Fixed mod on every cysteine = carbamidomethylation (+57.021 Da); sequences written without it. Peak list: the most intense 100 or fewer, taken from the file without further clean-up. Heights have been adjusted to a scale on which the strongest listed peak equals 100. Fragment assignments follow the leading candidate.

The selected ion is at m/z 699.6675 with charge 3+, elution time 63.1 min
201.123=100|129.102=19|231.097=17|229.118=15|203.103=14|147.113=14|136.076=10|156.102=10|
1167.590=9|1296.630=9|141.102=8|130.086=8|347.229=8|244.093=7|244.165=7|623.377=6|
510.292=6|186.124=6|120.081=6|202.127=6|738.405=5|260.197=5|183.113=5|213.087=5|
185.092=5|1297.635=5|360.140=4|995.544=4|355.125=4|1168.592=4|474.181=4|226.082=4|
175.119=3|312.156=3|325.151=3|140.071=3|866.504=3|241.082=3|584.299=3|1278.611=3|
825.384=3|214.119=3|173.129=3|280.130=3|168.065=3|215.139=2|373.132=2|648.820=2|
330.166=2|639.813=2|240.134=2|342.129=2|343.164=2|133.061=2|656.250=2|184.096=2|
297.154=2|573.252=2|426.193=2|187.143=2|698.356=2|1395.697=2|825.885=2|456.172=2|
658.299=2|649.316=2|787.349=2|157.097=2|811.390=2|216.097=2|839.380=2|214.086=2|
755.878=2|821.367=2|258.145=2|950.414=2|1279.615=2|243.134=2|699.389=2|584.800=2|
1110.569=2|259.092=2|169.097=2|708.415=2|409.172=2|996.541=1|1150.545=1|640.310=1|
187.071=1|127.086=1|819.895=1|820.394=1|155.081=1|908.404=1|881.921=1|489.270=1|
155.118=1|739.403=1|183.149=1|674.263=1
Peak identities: {"129.102": "y1-H2O", "130.086": "y1-NH3", "136.076": "immonium Y", "147.113": "y1", "186.124": "NV-CO internal", "187.071": "EG internal", "187.143": "IT-CO internal", "201.123": "a2", "202.127": "a2 13C", "203.103": "TE-CO internal", "213.087": "TE-H2O internal", "214.119": "NV internal", "215.139": "IT internal", "216.097": "EN-CO internal", "226.082": "EN-H2O internal", "229.118": "b2", "231.097": "TE internal", "240.134": "EK-H2O internal", "241.082": "EE-H2O internal", "244.093": "EN internal", "258.145": "EK internal", "259.092": "EE internal", "260.197": "y2", "312.156": "b3-H2O", "325.151": "ENV-H2O internal", "330.166": "b3", "342.129": "TEE-H2O internal", "343.164": "ENV internal", "347.229": "y3", "360.140": "TEE internal", "474.181": "TEEN internal", "489.270": "y8-H2O 2+", "510.292": "y4", "584.299": "y10 2+", "584.800": "y10 2+ 13C", "623.377": "y5", "639.813": "y11-H2O 2+", "640.310": "y11-H2O 2+ 13C", "648.820": "y11 2+", "649.316": "y11 2+ 13C", "738.405": "y6", "739.403": "y6 13C", "811.390": "y14-NH3 2+", "819.895": "y14 2+", "820.394": "y14 2+ 13C", "866.504": "y7", "995.544": "y8", "996.541": "y8 13C", "1110.569": "y9", "1167.590": "y10", "1168.592": "y10 13C", "1278.611": "y11-H2O", "1279.615": "y11-H2O 13C", "1296.630": "y11", "1297.635": "y11 13C", "1395.697": "y12"}
Peptide: DITEENVEGDEKDLYSLK 99%
Precursor error: +0.5 ppm; Cleavages seen: 15 of 17; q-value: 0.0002; Protein's organism: Treponema denticola; Residues the ladder does not order: D1-I2, E5-N6

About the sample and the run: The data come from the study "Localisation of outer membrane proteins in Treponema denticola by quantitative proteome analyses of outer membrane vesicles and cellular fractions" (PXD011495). organism=Treponema denticola ATCC 35405. Experimental condition: strain: ATCC 35405. The protease here was trypsin. Run on Q Exactive.